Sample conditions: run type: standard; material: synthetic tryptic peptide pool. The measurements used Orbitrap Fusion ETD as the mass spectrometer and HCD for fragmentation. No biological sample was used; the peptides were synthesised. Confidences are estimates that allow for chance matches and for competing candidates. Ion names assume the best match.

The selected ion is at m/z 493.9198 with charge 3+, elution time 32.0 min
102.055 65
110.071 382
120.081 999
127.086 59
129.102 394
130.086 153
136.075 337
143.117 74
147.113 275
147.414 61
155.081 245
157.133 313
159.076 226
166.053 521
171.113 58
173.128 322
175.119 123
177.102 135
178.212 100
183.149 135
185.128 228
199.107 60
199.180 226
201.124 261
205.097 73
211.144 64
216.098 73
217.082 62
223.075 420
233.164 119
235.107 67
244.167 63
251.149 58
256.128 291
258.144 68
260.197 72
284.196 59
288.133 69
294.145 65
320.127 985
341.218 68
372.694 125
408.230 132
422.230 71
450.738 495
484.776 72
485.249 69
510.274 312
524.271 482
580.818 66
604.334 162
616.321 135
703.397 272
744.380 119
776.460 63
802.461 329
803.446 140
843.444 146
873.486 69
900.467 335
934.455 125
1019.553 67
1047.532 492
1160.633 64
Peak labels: {"166.053": "y1 +M(+15.99)", "223.075": "y2 +G", "320.127": "y3 +P", "251.149": "b4^2", "616.321": "b5 +D", "744.380": "b6 +Q", "372.694": "b6^2", "843.444": "b7 +V", "422.230": "b7^2", "900.467": "b8 +G", "450.738": "b8^2", "1047.532": "b9 +F", "524.271": "b9^2", "1160.633": "b10 +I", "580.818": "b10^2", "102.055": "y1-64", "159.076": "y2-64", "256.128": "y3-64", "199.180": "a2", "1019.553": "a9", "127.086": "internal PG-28", "155.081": "internal PG", "177.102": "internal GF-28", "183.149": "internal IP-28", "205.097": "internal GF", "211.144": "internal IP", "110.071": "H immonium", "120.081": "F immonium"}
Peptide call: LIHHDQVGFIPGM(+15.99)
ID confidence: confident, 99%
Molecular formula: C67H102N18O18S
Precursor mass error: +2.4 ppm
Bond coverage: 9 of 12
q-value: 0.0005
Measured neutral mass: 1478.738 Da
Specificity: one end was not made by the enzyme
Order not shown by the fragments: L1-H4